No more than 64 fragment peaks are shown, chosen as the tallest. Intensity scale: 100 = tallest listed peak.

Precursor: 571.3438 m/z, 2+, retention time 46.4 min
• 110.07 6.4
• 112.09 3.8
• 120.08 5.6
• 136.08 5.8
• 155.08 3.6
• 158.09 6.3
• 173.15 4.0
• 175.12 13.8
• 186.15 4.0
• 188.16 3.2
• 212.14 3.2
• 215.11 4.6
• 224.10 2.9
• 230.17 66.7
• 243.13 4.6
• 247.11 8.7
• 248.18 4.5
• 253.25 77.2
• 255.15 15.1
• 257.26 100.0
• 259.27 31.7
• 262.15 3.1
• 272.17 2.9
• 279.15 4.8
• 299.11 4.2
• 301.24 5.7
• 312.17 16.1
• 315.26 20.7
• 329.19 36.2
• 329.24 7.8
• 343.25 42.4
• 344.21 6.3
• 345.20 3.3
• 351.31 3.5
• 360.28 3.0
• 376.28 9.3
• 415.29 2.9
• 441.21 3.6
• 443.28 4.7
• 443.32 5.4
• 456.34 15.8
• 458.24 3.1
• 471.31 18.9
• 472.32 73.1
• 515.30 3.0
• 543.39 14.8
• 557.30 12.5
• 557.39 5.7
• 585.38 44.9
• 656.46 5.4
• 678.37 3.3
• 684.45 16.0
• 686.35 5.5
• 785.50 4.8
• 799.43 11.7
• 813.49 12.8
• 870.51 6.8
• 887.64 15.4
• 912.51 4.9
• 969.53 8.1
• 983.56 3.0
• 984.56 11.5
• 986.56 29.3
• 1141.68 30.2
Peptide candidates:
1) [TMT6plex]-LIEVEGPR [0.99]
Calculated monoisotopic mass: 1140.6706 Da
Mass error: +2.2 ppm
Explained intensity: 44%
Cleavages seen: 7 of 7
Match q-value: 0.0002
Source protein: 60S ribosomal protein L9 (KIW84_021939, A0A9D4Y9Y6)
Protein's organism: Pisum sativum
Annotated peaks:
| m/z | ion |
|---|---|
| 112.09 | imm(R-NH3) |
| 158.09 | y1-NH3 |
| 175.12 | y1 |
| 230.17 | intact tag |
| 255.15 | y2-NH3 |
| 272.17 | y2 |
| 312.17 | y3-NH3 |
| 315.26 | a1 |
| 329.19 | y3 |
| 343.25 | b1 |
| 441.21 | y4-NH3 |
| 456.34 | b2 |
| 458.24 | y4 |
| 557.30 | y5 |
| 557.39 | a3 |
| 585.38 | b3 |
| 656.46 | a4 |
| 684.45 | b4 |
| 686.35 | y6 |
| 785.50 | a5 |
| 799.43 | y7 |
| 813.49 | b5 |
| 870.51 | b6 |
| 1141.68 | precursor |

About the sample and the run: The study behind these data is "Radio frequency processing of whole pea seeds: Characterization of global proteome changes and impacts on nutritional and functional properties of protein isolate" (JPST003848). The sample material stems from Lathyrus oleraceus subsp. oleraceus. Enzyme: trypsin. Mass spectrometer: Q Exactive.